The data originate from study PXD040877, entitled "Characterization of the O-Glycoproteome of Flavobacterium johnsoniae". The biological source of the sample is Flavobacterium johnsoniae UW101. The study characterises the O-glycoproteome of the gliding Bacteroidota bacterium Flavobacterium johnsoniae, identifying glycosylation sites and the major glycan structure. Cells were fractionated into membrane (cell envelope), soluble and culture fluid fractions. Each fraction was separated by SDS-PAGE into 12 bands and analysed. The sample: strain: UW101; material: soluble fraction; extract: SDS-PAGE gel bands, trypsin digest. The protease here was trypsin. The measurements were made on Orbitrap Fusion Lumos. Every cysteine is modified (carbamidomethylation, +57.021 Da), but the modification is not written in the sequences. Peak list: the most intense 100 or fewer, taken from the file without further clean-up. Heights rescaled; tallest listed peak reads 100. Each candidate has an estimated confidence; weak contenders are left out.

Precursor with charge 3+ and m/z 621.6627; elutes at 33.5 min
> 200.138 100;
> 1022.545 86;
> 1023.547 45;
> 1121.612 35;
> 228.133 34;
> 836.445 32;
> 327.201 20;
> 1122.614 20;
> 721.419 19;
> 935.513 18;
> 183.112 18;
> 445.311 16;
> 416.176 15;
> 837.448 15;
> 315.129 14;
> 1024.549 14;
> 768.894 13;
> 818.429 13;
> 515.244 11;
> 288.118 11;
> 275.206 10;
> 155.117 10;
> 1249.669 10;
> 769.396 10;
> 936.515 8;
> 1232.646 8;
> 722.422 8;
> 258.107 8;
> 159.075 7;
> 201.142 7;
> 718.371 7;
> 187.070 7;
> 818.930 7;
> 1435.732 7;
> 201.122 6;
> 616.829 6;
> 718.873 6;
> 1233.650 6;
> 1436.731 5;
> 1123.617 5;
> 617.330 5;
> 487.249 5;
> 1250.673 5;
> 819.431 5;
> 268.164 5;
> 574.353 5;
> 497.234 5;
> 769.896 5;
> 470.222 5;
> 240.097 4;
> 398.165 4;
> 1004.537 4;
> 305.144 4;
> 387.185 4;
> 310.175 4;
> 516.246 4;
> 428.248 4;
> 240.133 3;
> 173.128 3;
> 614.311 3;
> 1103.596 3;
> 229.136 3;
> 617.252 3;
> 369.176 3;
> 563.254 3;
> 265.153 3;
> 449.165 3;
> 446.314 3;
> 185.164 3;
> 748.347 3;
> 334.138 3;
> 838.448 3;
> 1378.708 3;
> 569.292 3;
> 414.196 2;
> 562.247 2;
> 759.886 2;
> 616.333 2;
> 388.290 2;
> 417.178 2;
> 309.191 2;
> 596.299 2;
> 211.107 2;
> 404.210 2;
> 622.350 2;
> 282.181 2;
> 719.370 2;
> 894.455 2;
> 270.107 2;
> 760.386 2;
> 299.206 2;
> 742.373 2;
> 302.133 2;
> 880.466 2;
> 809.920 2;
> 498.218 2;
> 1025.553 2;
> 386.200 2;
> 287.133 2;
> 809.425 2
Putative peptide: NLVTGEQVSVDFEGLKK
Confidence in the match: 99%
Modifications: none
Explained intensity: 89%
Bonds covered: 14 of 16
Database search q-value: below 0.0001
Species: Flavobacterium johnsoniae
Observed mass: 1861.966 Da
Peak identities:
159.075 → int TG
173.128 → int VT-28
183.112 → int VT-18
187.070 → int GE
200.138 → a2
201.122 → int VT
201.142 → a2+i
211.107 → b2-17
228.133 → b2
229.136 → b2+i
240.097 → int EQ-18
258.107 → int EQ
270.107 → int TGE-18
275.206 → y2
288.118 → int TGE
299.206 → a3
302.133 → int SVD
309.191 → b3-18
310.175 → b3-17
315.129 → int GEQ
327.201 → b3
334.138 → int FEG
387.185 → int VTGE
388.290 → y3
414.196 → int GEQV
416.176 → int TGEQ
417.178 → int TGEQ+i
428.248 → b4
445.311 → y4
446.314 → y4+i
449.165 → int DFEG
574.353 → y5
596.299 → b6-18
614.311 → b6
616.333 → y11-18(2+)
616.829 → y11-17(2+)
617.330 → y11-17(2+)+i
718.371 → y13(2+)
718.873 → y13(2+)+i
719.370 → y13(2+)+2i
721.419 → y6
722.422 → y6+i
742.373 → b7
759.886 → y14-18(2+)
760.386 → y14-18(2+)+i
768.894 → y14(2+)
769.396 → y14(2+)+i
769.896 → y14(2+)+2i
809.425 → y15-18(2+)
809.920 → y15-18(2+)+i
818.429 → y15(2+)
818.930 → y15(2+)+i
819.431 → y15(2+)+2i
836.445 → y7
837.448 → y7+i
838.448 → y7+2i
935.513 → y8
936.515 → y8+i
1004.537 → y9-18
1022.545 → y9
1023.547 → y9+i
1024.549 → y9+2i
1025.553 → y9+3i
1103.596 → y10-18
1121.612 → y10
1122.614 → y10+i
1123.617 → y10+2i
1232.646 → y11-17
1233.650 → y11-17+i
1249.669 → y11
1250.673 → y11+i
1378.708 → y12
1435.732 → y13
1436.731 → y13+i